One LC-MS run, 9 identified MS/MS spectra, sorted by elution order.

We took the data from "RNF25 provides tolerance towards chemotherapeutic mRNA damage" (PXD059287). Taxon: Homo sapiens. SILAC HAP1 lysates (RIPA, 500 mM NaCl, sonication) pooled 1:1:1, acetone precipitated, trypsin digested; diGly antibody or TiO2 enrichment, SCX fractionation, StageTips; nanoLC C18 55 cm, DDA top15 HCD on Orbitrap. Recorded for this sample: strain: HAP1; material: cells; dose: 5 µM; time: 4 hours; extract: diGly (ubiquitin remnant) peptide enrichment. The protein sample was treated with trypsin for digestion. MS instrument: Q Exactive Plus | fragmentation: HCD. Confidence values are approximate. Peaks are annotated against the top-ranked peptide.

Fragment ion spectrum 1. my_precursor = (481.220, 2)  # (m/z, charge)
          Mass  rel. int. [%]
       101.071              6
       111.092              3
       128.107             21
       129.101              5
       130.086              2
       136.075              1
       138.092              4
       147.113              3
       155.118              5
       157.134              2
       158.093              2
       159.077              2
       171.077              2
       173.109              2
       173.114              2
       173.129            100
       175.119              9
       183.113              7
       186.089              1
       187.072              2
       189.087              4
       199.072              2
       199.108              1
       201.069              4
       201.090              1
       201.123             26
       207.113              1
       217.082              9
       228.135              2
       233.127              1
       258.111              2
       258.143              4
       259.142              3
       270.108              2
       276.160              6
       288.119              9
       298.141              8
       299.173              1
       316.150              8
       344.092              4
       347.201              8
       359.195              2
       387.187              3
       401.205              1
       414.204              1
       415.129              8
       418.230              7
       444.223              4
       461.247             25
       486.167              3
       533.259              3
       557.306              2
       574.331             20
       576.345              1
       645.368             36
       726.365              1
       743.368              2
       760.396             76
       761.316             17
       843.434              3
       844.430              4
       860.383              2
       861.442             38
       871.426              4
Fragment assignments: 147.113: y1 +K, 276.160: y2 +E, 418.230: y4 +AA, 533.259: y5 +D, 761.316: y6 +C[+125.0477], 860.383: y7 +V, 201.123: b2 +TV, 129.101: y1-H2O, 130.086: y1-NH3, 258.143: y2-H2O, 401.205: y4-NH3, 183.113: b2-H2O, 173.129: a2, 258.111: int. DAA, 415.129: int. C[+125.0477]DA, 486.167: int. C[+125.0477]DAA
Matches:
- TVC[+125.0477]DAAEK (prob. 0.90)
Another precursor seems to contribute: VTDALNATR (2+), giving 175.119: y1, 316.150: b3, 387.187: b4, 461.247: y4, 574.331: y5, 645.368: y6, 760.396: y7, 861.442: y8

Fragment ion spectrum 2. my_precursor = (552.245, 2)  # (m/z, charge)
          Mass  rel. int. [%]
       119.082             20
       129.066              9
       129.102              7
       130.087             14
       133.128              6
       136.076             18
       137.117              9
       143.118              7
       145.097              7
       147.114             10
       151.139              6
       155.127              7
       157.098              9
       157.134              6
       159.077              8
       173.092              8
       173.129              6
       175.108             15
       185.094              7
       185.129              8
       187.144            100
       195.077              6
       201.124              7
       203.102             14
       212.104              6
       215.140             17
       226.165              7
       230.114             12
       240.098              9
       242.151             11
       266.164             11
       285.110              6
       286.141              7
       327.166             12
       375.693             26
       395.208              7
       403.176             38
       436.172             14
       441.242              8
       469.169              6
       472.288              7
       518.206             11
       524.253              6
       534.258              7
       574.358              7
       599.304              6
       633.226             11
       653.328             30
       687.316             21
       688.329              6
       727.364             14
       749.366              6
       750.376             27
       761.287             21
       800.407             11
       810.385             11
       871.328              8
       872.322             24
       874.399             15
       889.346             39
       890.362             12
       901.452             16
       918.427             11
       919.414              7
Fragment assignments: 403.176: y2 +C[+125.0477]R, 518.206: y3 +D, 633.226: y4 +D, 761.287: y5 +Q, 889.346: y6 +Q, 215.140: b2 +TL, 871.328: y6-H2O, 872.322: y6-NH3, 436.172: y6-H2O^2, 187.144: a2
Matches:
- TLQQDDC[+125.0477]R (prob. 0.90)

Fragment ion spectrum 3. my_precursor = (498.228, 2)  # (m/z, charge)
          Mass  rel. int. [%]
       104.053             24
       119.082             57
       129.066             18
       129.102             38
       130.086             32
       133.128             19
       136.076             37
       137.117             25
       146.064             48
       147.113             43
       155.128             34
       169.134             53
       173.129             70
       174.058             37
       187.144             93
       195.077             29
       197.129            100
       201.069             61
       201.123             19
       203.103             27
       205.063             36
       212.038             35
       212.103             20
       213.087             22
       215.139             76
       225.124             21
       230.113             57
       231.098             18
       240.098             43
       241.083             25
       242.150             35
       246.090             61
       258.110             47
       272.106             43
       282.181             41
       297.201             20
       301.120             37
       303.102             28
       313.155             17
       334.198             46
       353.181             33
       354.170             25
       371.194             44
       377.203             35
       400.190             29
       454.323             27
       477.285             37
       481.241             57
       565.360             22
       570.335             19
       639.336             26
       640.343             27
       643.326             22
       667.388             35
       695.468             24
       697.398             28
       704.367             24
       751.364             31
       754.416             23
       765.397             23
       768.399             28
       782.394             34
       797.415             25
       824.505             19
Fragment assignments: 147.113: y1 +K, 377.203: y3 +TE, 639.336: y5 +YV, 129.102: y1-H2O, 130.086: y1-NH3, 201.069: a1, 136.076: imm Y
Matches:
- C[+125.0477]QYVTEK (prob. 0.90)

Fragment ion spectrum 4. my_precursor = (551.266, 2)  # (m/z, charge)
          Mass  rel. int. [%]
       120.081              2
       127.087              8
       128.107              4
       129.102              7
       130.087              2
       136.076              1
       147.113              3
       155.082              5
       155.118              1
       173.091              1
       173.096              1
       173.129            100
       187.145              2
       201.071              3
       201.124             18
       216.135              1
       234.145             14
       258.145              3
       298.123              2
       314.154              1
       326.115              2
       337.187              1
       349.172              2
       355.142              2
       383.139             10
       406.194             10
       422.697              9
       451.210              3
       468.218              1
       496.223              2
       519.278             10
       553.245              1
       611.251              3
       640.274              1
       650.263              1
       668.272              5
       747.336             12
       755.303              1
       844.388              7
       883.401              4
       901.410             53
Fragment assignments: 147.113: y1 +K, 234.145: y2 +S, 349.172: y3 +D, 406.194: y4 +G, 519.278: y5 +L, 747.336: y6 +C[+125.0477], 844.388: y7 +P, 422.697: y7^2, 901.410: y8 +G, 451.210: y8^2, 201.124: b2 +TV, 258.145: b3 +G, 129.102: y1-H2O, 130.087: y1-NH3, 216.135: y2-H2O, 883.401: y8-H2O, 337.187: b4-H2O, 173.129: a2, 127.087: int. GP-CO, 155.082: int. GP, 298.123: int. PC[+125.0477]-CO, 326.115: int. PC[+125.0477], 383.139: int. GPC[+125.0477], 496.223: int. GPC[+125.0477]L, 611.251: int. PC[+125.0477]LGD
Matches:
- TVGPC[+125.0477]LGDSK (prob. 0.90)

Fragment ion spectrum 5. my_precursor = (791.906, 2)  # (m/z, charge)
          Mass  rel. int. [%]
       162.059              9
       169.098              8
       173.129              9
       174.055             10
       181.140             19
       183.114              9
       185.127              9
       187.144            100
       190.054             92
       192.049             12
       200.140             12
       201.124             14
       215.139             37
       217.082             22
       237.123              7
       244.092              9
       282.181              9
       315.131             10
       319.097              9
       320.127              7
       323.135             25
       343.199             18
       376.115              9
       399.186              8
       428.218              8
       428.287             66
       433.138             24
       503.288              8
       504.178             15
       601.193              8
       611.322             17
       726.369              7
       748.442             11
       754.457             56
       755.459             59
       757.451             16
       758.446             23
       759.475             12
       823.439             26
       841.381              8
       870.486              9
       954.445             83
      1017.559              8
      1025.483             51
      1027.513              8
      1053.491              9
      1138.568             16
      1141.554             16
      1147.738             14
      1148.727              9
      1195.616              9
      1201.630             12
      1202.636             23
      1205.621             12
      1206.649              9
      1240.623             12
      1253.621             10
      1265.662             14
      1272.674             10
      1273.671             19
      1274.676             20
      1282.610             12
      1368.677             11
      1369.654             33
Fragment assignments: 428.287: y4, 1027.513: y8, 1141.554: y9 +N, 1240.623: y10 +V, 1368.677: y11 +Q, 215.139: b2 +TL, 343.199: b3 +Q, 187.144: a2, 282.181: int. IPA, 601.193: int. NC[+125.0477]EE
Matches:
- TLQVNC[+125.0477]EEIPALK (prob. 0.90)

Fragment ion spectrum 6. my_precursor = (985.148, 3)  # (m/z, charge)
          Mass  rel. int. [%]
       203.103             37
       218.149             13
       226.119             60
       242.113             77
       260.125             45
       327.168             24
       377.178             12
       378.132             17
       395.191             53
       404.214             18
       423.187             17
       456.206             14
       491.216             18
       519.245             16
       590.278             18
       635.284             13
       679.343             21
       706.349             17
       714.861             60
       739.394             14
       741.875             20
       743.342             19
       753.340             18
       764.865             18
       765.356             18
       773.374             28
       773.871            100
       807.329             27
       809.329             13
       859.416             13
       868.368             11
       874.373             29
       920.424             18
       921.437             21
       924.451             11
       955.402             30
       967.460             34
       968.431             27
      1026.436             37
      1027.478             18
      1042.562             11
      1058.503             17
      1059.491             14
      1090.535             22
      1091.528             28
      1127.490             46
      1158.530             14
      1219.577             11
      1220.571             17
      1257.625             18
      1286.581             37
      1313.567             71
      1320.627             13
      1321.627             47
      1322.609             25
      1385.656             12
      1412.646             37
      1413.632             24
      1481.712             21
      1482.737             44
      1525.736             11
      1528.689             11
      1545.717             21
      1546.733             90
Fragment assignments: 218.149: y2 +AK, 404.214: y4 +GE, 519.245: y5 +D, 260.125: y5^2, 590.278: y6 +A, 753.340: y7 +Y, 377.178: y7^2, 868.368: y8 +D, 955.402: y9 +S, 1026.436: y10 +A, 1127.490: y11 +T, 1313.567: y12 +W, 1412.646: y13 +V, 378.132: b3 +TM[+15.9949]E, 491.216: b4 +L, 1042.562: b9, 679.343: b12^2 +SNN, 714.861: b13^2 +A, 706.349: b13-NH3^2
Matches:
- TM[+15.9949]ELKPLNVSNNALVWTASDYADGEAK (prob. 0.99)

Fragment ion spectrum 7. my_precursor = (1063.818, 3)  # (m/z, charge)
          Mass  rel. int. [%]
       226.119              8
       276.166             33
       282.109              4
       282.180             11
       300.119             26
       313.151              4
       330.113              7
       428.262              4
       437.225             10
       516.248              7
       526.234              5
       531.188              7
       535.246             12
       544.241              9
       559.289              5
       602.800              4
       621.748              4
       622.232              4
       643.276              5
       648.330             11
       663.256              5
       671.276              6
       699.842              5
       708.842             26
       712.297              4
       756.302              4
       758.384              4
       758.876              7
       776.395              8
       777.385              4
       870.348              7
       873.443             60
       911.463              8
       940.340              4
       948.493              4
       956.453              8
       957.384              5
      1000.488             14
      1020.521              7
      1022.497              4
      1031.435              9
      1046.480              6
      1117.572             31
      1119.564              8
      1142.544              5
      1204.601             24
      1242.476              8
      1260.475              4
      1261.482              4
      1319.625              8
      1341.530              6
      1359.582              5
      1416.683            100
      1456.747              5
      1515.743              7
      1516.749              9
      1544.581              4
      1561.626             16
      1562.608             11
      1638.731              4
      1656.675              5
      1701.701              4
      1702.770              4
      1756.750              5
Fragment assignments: 276.166: y2 +TR, 535.246: y5 +GSD, 648.330: y6 +L, 776.395: y8 +GA, 873.443: y9 +P, 437.225: y9^2, 1020.521: y10 +F, 1117.572: y11 +P, 559.289: y11^2, 1204.601: y12 +S, 602.800: y12^2, 1319.625: y13 +D, 1416.683: y14 +P, 708.842: y14^2, 1515.743: y15 +V, 758.384: y15^2, 330.113: b2 +TC[+125.0477], 531.188: b4 +NS, 756.302: b6 +PQ, 870.348: b7 +N, 957.384: b8 +S, 1260.475: b11 +TDS, 1561.626: b14 +VSD, 699.842: y14-H2O^2, 1000.488: y20-NH3^2, 940.340: b8-NH3, 1242.476: b11-H2O, 1341.530: b12-H2O, 1544.581: b14-NH3, 1656.675: b15-H2O, 1756.750: b16-NH3, 226.119: int. PQ, 282.109: int. PDS-H2O, 300.119: int. PDS, 313.151: int. SPQ, 544.241: int. PDSPF, 1261.482: b11 13C, 1516.749: y15 13C
Matches:
- TC[+125.0477]NSPQNSTDSVSDIVPDSPFPGALGSDTR (prob. 0.90)

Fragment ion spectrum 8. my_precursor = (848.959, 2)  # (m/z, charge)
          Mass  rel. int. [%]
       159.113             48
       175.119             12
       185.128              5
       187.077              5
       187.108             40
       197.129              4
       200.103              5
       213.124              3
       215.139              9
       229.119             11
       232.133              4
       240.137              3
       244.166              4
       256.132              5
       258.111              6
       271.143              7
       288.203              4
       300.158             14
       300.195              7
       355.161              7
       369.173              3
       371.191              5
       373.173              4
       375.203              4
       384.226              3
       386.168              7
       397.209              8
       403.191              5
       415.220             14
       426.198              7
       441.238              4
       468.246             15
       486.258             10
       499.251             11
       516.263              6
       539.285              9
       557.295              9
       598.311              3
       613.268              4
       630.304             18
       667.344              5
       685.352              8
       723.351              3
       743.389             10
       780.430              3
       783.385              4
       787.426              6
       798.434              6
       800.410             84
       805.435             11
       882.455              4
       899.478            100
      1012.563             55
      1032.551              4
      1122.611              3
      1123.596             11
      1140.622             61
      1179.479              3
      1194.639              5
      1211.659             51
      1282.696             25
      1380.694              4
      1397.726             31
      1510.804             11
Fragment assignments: 175.119: y1 +R, 288.203: y2 +L, 516.263: y3 +C[+125.0477], 630.304: y4 +N, 743.389: y5 +L, 800.410: y6 +G, 899.478: y7 +V, 1012.563: y8 +I, 1140.622: y9 +Q, 1211.659: y10 +A, 1282.696: y11 +A, 1397.726: y12 +D, 1510.804: y13 +L, 805.435: y14^2 +V, 187.108: b2 +SV, 300.195: b3 +L, 415.220: b4 +D, 486.258: b5 +A, 557.295: b6 +A, 685.352: b7 +Q, 798.434: b8 +I, 783.385: y6-NH3, 882.455: y7-NH3, 1123.596: y9-NH3, 1194.639: y10-NH3, 1380.694: y12-NH3, 397.209: b4-H2O, 468.246: b5-H2O, 539.285: b6-H2O, 667.344: b7-H2O, 780.430: b8-H2O, 159.113: a2, 200.103: int. AQ, 229.119: int. LD, 258.111: int. DAA, 271.143: int. AAQ, 300.158: int. LDA, 371.191: int. LDAA, 384.226: int. AAQI, 386.168: int. DAAQ
Matches:
- SVLDAAQIVGLNC[+125.0477]LR (prob. 0.90)

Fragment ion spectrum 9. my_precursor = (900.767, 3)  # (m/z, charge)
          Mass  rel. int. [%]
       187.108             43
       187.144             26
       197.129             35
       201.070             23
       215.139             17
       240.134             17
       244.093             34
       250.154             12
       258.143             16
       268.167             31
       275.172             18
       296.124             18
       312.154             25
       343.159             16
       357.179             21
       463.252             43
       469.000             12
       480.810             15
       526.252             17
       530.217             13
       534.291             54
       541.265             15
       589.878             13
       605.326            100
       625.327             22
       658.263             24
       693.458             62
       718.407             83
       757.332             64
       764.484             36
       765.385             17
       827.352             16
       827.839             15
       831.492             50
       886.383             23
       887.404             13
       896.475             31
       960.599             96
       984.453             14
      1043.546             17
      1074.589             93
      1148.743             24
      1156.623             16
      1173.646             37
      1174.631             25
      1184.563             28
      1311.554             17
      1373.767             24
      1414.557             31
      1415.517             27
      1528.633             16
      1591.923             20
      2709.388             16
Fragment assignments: 275.172: y2 +QK, 463.252: y4 +ST, 534.291: y5 +A, 605.326: y6 +A, 718.407: y7 +I, 831.492: y8 +L, 1074.589: y10 +NE, 1173.646: y11 +V, 530.217: b5, 658.263: b6 +Q, 757.332: b7 +V, 886.383: b8 +E, 1414.557: b12, 258.143: y2-NH3, 1156.623: y11-NH3, 296.124: b3-H2O, 244.093: int. NE, 343.159: int. VNE, 357.179: int. EQV, 541.265: int. PSEQV
Matches:
- TDPSEQVEGNC[+125.0477]EIVNELIAASTQK (prob. 0.90)